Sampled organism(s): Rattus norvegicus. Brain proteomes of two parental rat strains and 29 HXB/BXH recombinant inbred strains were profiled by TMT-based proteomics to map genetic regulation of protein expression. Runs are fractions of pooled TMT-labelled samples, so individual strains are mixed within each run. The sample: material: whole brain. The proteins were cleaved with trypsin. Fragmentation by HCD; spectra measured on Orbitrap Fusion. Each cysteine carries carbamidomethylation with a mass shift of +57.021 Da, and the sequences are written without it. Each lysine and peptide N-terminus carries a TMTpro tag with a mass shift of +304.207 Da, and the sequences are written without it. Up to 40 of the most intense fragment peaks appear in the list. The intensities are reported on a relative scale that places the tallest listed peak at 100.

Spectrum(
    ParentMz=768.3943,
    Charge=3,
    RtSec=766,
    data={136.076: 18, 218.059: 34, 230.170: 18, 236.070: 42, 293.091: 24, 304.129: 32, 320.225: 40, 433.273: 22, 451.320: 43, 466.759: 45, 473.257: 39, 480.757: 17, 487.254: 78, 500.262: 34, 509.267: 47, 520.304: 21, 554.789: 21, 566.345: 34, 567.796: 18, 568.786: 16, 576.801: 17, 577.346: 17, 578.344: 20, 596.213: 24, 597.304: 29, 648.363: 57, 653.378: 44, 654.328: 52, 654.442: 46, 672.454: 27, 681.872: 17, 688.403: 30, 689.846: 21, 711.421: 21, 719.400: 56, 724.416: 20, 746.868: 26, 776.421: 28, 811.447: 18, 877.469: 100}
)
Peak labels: 451.32 (y1 +K) | 566.35 (y2 +D) | 653.38 (y3 +S) | 724.42 (y4 +A) | 811.45 (y5 +S) | 597.30 (b8^2) | 654.33 (b9^2 +N) | 689.85 (b10^2 +A) | 746.87 (b11^2 +N) | 480.76 (b6-NH3^2)
Plausible peptides:
1) RTETANSENANSASDK, probability 0.99
Chemical formula: C80[13C]14H157N25[15N]4O37
Monoisotopic mass: 2302.1646 Da
Precursor error: -1.5 ppm
Bond coverage: 8 of 15
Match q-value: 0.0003